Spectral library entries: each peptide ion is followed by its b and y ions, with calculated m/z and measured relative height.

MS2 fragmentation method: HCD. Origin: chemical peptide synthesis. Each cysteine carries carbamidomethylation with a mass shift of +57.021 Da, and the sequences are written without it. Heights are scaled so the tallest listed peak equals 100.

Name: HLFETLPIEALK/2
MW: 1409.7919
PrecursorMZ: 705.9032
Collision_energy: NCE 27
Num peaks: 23
147.113 9 y1
251.150 95 b2
260.197 7 y2
331.234 7 y3
398.219 7 b3
419.727 2 b7++
460.277 5 y4
476.269 2 b8++
527.261 9 b4
540.790 7 b9++
576.308 5 b10++
628.309 5 b5
670.413 23 y6
741.393 16 b6
783.497 5 y7
884.545 11 y8
951.530 2 b8
1013.588 20 y9
1080.572 5 b9
1151.609 11 b10
1160.656 100 y10
1264.694 5 b11
1273.740 20 y11

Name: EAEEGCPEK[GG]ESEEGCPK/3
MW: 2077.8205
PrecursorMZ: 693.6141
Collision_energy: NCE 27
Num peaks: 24
201.087 8 b2
244.166 13 y2
330.130 4 b3
403.671 1 y7++
404.196 2 y3
459.172 1 b4
461.218 11 y4
589.261 10 y9++
590.260 16 y5
653.783 2 y10++
676.224 2 b6
702.309 100 y11++
719.303 14 y6
782.324 13 y12++
806.335 29 y7
810.835 28 y13++
875.356 15 y14++
902.320 2 b8
935.378 21 y8
939.878 14 y15++
975.396 3 y16++
1177.515 4 y9
1306.558 1 y10
1403.611 6 y11

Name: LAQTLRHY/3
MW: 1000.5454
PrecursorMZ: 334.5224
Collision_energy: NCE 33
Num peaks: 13
182.081 17 y1
185.128 3 b2
238.124 1 y3++
294.666 2 y4++
319.140 30 y2
345.190 6 y5++
409.219 3 y6++
444.738 4 y7++
475.241 21 y3
527.319 3 b5
588.325 31 y4
689.373 100 y5
817.432 6 y6

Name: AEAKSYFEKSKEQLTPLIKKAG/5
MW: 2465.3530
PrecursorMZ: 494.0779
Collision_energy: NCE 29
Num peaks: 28
147.076 7 y2
201.087 76 b2
258.679 7 y5++
275.171 30 y3
363.747 100 y7++
400.219 3 b4
403.266 57 y4
414.271 19 y8++
471.621 14 y13+++
514.319 12 y14+++
516.350 52 y5
547.282 10 b14+++
557.333 21 y15+++
580.965 22 b15+++
606.356 21 y16+++
613.316 22 b16+++
629.434 12 y6
650.314 15 b6
651.011 6 b17+++
660.710 8 y17+++
689.721 42 y18+++
706.927 9 y13++
726.487 88 y7
731.404 8 b19+++
732.419 8 y19+++
797.383 6 b7
827.535 8 y8
870.944 6 b15++

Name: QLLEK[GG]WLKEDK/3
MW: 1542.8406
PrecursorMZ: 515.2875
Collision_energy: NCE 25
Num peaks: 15
147.113 11 y1
242.150 12 b2
262.140 24 y2
316.684 4 y5++
355.234 3 b3
391.182 7 y3
409.724 11 y6++
519.277 13 y4
530.793 34 y7++
595.314 61 y8++
632.361 10 y5
651.856 100 y9++
699.375 6 b10++
708.398 21 y10++
818.441 6 y6